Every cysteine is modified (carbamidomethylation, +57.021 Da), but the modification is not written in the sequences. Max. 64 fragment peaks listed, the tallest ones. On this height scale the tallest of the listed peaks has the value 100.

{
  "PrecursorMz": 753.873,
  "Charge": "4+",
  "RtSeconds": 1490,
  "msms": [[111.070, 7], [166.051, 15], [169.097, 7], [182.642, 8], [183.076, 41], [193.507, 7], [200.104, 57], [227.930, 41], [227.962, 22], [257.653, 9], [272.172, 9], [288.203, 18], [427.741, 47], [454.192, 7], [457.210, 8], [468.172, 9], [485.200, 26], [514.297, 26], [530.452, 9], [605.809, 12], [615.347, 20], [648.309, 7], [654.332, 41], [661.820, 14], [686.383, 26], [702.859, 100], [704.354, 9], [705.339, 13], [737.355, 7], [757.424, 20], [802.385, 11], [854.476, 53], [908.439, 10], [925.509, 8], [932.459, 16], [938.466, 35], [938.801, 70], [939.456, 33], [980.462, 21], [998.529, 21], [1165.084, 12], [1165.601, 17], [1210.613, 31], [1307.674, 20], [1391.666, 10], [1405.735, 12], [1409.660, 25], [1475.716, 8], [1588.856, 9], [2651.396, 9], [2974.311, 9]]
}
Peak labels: 288.203 y2 +IR | 514.297 y4 +PE | 257.653 y4++ | 615.347 y5 +T | 686.383 y6 +A | 757.424 y7 +A | 854.476 y8 +P | 427.741 y8++ | 998.529 y10 +GS | 1210.613 y12 +PD | 605.809 y12++ | 1307.674 y13 +P | 654.332 y13++ | 702.859 y14++ +P | 1165.084 y23++ | 938.466 y28+++ | 200.104 b2 +AQ | 183.076 b2-NH3 | 169.097 internal-AP | 454.192 internal-PPDGS | 485.200 internal-PSDNA | 938.801 y28+++ iso1
Match: AQPSDNAPEKGNKSPSPPPDGSPAATPEIR
P(correct): 90%
Other possibilities: none close
Modified residues: none
Elemental formula: C127H202N38O47
Calculated mass: 3011.4585 Da
Protein match: Myc box-dependent-interacting protein 1 (Bin1, O08539)
Species: Mus musculus
Order not fixed by the main ion series: A1-Q2, P3-A7, P8-S16, P19-D20, G21-S22, P27-E28, I29-R30

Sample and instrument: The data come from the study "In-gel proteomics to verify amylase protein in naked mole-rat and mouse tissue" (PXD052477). The study covers Mus musculus and Heterocephalus glaber. Recorded for this sample: extract: in-gel tryptic digest. Proteins were subjected to digestion with trypsin. Instrument = Orbitrap Exploris 480; fragmentation = HCD.